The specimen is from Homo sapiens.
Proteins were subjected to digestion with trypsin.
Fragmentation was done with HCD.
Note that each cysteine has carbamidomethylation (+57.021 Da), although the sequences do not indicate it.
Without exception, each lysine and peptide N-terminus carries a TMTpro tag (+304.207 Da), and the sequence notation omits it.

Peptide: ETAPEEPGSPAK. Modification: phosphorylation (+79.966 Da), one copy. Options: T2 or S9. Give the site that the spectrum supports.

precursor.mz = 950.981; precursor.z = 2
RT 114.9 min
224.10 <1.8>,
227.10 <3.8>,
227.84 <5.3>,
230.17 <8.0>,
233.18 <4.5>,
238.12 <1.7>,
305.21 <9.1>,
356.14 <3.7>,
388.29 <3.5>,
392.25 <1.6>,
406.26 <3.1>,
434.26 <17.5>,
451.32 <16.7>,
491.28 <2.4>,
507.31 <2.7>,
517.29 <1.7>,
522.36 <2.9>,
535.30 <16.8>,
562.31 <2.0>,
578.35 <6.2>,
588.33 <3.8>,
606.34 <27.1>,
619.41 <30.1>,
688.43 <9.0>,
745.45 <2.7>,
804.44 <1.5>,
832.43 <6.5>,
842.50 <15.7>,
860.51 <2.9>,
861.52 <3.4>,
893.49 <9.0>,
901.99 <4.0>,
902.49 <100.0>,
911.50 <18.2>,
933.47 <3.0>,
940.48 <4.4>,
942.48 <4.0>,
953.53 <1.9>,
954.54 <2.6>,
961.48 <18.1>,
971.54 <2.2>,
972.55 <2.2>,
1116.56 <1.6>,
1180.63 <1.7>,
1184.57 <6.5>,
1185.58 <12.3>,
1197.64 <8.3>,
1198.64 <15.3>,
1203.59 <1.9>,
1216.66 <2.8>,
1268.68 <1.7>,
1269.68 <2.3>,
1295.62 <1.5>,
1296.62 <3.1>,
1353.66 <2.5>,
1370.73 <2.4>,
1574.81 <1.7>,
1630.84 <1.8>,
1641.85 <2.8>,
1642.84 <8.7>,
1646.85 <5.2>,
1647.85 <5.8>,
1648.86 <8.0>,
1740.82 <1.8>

The modification sits at S9, so the peptide is ETAPEEPGS[Phospho]PAK. The evidence from b2 at 535.30, b3 at 606.34 and b6 at 961.48 fits S9 and not T2.

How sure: 99%
Fragment ions: 227.10 -> internal-PE; 305.21 -> intact tag; 356.14 -> internal-PEE; 406.26 -> a1; 434.26 -> b1; 451.32 -> y1; 507.31 -> a2; 517.29 -> b2-H2O; 522.36 -> y2; 535.30 -> b2; 578.35 -> a3; 588.33 -> b3-H2O; 606.34 -> b3; 619.41 -> y3; 688.43 -> y4-H3PO4; 745.45 -> y5-H3PO4; 804.44 -> a5; 832.43 -> b5; 842.50 -> y6-H3PO4; 901.99 -> parent-H3PO4^2; 940.48 -> y6; 961.48 -> b6; 971.54 -> y7-H3PO4; 972.55 -> y7-H3PO4+i; 1184.57 -> b9-H3PO4; 1197.64 -> y9-H3PO4; 1268.68 -> y10-H3PO4; 1269.68 -> y10-H3PO4+i; 1295.62 -> y9